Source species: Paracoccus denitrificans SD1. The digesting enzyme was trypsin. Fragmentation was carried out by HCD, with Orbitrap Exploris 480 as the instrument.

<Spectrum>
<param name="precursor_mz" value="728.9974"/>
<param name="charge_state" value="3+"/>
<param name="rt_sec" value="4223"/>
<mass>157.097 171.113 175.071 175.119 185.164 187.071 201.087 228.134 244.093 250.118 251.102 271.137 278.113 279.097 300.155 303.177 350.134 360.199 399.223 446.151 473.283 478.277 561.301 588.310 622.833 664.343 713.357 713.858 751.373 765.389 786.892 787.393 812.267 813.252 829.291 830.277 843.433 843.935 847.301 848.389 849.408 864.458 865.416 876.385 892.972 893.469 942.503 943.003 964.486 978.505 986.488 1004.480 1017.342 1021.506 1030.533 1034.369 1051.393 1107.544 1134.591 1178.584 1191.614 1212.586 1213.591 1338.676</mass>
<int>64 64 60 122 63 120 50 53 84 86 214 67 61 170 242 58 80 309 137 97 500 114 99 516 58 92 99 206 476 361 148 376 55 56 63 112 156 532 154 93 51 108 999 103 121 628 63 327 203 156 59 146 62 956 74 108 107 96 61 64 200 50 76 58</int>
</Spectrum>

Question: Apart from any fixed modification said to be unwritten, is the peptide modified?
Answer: No, none to report.

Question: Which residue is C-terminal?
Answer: R, arginine.

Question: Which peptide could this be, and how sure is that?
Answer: DSNETDNAFGIGVNYDLGGAR (near certain, 99%)

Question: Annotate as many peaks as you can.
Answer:
- internal GV, 157.097
- internal GI, 171.113
- a2, 175.071
- y1, 175.119
- internal GIG, 228.134
- internal NE, 244.093
- internal NY-CO, 250.118
- internal NY, 278.113
- y3, 303.177
- y4, 360.199
- b4, 446.151
- y5, 473.283
- y6, 588.310
- y7, 751.373
- b8-H2O, 829.291
- b8-NH3, 830.277
- b8, 847.301
- y8-NH3, 848.389
- y8, 865.416
- y9, 964.486
- y10-NH3, 1004.480
- y10, 1021.506
- b10-NH3, 1034.369
- b10, 1051.393
- y11, 1134.591
- y12, 1191.614
- y13, 1338.676
Further peaks fit a co-eluting peptide: DYAENVTADFGVR (2+), giving b2 279.097, b3 350.134, y4 478.277, y6 664.343, y7 765.389, y8 864.458, y9 978.505, y10 1107.544, y11 1178.584